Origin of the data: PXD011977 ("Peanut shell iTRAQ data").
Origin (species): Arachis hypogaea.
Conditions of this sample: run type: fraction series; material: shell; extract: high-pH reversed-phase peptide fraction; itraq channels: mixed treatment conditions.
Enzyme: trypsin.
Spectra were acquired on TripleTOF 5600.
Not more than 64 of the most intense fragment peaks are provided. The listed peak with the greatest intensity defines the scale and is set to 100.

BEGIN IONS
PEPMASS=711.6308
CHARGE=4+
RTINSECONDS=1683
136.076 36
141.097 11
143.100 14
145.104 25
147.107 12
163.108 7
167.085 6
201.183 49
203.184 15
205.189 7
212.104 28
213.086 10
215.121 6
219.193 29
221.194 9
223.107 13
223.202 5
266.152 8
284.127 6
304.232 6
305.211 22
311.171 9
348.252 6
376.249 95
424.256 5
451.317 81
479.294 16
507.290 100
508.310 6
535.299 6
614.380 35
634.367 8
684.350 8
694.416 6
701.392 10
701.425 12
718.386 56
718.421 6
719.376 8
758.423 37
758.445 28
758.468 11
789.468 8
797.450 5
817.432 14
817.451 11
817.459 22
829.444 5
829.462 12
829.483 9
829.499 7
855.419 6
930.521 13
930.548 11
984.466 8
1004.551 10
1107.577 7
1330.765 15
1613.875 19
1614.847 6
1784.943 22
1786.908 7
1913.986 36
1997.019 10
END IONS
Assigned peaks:
* 136.076 = immonium Y
* 212.104 = PN internal
* 305.211 = intact tag
* 311.171 = PNV internal
* 348.252 = a1
* 376.249 = b1
* 424.256 = PNVL internal
* 451.317 = y1
* 479.294 = a2
* 507.290 = b2
* 614.380 = y2
* 718.386 = b4
* 817.451 = b5
* 829.462 = y5
* 930.521 = y6
* 930.548 = b6
* 1330.765 = b9
* 1613.875 = b12
* 1784.943 = b14
* 1913.986 = b15
* 1997.019 = b16-H2O
Top candidate: [iTRAQ8plex]-AMPNVLMLRPADGNETAGSYK[iTRAQ8plex], 0.99
Modifications: an iTRAQ 8-plex tag on the N-terminus and an iTRAQ 8-plex tag on K21 | Elemental formula: C109[13C]14H203N33[15N]2O37S2 | Calculated monoisotopic mass: 2842.4931 Da | Error: +0.4 ppm | Explained intensity: 56% | Cleavages seen: 12 of 20